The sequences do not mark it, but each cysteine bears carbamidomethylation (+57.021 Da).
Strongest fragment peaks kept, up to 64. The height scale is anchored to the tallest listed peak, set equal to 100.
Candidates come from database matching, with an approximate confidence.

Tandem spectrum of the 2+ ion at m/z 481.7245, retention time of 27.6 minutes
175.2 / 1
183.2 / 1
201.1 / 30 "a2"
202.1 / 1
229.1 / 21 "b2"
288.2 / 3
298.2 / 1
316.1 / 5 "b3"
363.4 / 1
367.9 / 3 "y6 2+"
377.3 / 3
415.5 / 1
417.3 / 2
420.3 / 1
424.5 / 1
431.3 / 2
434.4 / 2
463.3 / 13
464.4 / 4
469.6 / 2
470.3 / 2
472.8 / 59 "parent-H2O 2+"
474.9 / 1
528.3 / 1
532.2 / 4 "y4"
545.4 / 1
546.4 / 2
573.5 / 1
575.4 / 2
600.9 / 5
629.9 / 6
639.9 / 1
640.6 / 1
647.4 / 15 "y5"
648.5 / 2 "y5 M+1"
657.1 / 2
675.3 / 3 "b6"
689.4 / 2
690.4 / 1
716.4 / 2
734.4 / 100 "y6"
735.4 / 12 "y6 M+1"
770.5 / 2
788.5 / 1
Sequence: DLSDDELR
Certainty: very high, 99%
Modifications: none
Molecular formula: C38H63N11O18
Calculated monoisotopic mass: 961.4353 Da
Precursor mass error: -0.8 ppm
Species: Bacillus subtilis
Order taken from the database: D1-L2, D5-E6, L7-R8

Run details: Derived from Bacillus subtilis subsp. subtilis str. 168. Digested with trypsin. Acquired with CID fragmentation. Fragments were measured at unit resolution, so match them within 0.5 m/z.